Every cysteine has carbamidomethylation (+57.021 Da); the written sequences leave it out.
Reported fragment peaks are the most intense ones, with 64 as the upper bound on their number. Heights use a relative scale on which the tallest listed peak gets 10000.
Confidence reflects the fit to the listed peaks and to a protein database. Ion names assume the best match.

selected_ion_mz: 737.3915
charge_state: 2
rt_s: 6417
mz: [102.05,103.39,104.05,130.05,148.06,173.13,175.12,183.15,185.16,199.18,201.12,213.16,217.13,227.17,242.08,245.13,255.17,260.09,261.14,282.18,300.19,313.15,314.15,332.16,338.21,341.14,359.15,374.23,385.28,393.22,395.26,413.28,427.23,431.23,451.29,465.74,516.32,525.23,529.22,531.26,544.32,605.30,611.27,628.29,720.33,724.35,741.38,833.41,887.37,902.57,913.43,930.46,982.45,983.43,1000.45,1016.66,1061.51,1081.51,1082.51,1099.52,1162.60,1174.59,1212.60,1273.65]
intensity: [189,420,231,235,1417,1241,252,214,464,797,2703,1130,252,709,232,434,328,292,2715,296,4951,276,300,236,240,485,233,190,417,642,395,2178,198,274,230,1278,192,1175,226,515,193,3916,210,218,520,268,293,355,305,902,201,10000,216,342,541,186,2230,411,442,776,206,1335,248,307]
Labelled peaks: immonium M at 104.05 | a(2) at 173.13 | y(1) at 175.12 | int IV-CO at 185.16 | b(2) at 201.12 | int IV at 213.16 | b(3)-H2O at 282.18 | b(3) at 300.19 | a(4) at 385.28 | y(3) at 393.22 | b(4)-H2O at 395.26 | b(4) at 413.28 | y(8)^2 at 465.74 | a(5) at 516.32 | y(9)^2 at 531.26 | b(5) at 544.32 | y(5) at 605.30 | y(6) at 720.33 | y(7) at 833.41 | y(8) at 930.46 | y(9) at 1061.51 | y(10) at 1174.59 | y(11) at 1273.65
Potential peptides:
#1 SIVLMPIDPDAFR (confidence 99%)
Modified residues: none
Formula: C67H108N16O19S
Calculated monoisotopic mass: 1472.7697 Da
Precursor error: -0.9 ppm
Intensity explained: 66%
Backbone bonds with an ion: 9 of 12
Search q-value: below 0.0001
Residues the ladder does not order: S1-I2, P9-D10, A11-F12
Probably co-isolated: GDSVLEGNDLVIIE [z=2] - y(1) at 148.06 | b(3) at 260.09 | y(2) at 261.14 | b(4) at 359.15 | y(3) at 374.23 | b(9) at 887.37 | b(10) at 1000.45 | b(11) at 1099.52 | b(12) at 1212.60

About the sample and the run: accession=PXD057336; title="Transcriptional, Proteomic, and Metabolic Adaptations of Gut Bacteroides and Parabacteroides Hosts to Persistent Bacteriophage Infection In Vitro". Digestion was done with trypsin. Data were collected with HCD fragmentation on Orbitrap Exploris 480.